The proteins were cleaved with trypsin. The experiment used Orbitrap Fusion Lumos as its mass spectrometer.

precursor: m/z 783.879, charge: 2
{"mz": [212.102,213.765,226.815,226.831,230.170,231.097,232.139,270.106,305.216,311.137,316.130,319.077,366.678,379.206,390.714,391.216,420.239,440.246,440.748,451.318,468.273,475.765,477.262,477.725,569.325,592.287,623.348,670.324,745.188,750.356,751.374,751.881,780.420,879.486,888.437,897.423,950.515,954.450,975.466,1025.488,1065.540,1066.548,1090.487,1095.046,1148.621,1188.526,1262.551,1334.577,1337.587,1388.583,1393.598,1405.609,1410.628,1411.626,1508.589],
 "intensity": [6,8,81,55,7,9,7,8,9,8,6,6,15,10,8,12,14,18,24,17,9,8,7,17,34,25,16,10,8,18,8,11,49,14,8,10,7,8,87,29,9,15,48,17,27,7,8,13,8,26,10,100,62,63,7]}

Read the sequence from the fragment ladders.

Precursor neutral mass is 1565.743 Da (m/z 783.879, charge state 2+).

y-ion ladder, read starting at the C-terminus, from H2O plus a proton (19.018):
y2 232.139: +213.121 = tentatively G + R, or N + V, order unknown
y3 379.206: +147.067 = F
y ion 670.324: +291.118 = tentatively Q + Y, order unknown
y ion 888.437: +218.113 = tentatively A + F, order unknown
y ion 975.466: +87.029 = S
y ion 1090.487: +115.021 = D
End of the y ladder to MH+: 476.26 = tentatively D + G, after taking off the terminal +304.21, order unknown

b series, read from the N-terminus, beginning at a proton (1.007):
b2 477.262: +476.255 = tentatively D + G, after taking off the terminal +304.21, order unknown
b3 592.287: +115.025 = D
b5 750.356: +158.069 = tentatively A + S, or G + T, order unknown
b6 897.423: +147.067 = F
b7 954.450: +57.027 = G
b8 1025.488: +71.038 = A

The complement of y 888.437 lies 71.03 from b 750.356: A
The complement of y 379.206 lies 163.06 from b 1025.488: Y

What the steps support is {476.255}DSAFGAYF{213.121}; they leave the rest open.

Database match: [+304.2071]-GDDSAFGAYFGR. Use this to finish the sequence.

Gap 476.255 -> [+304.2071]-GD (476.256)
Gap 213.121 -> GR (213.123)
Calculated mass 1565.744 Da; observed 1565.743 Da.

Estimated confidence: confident, 99%
Assignments: 232.139 y2; 305.216 tag ion; 379.206 y3; 477.262 b2; 592.287 b3; 670.324 y6; 750.356 b5; 888.437 y8; 897.423 b6; 954.450 b7; 975.466 y9; 1025.488 b8; 1090.487 y10; 1188.526 b9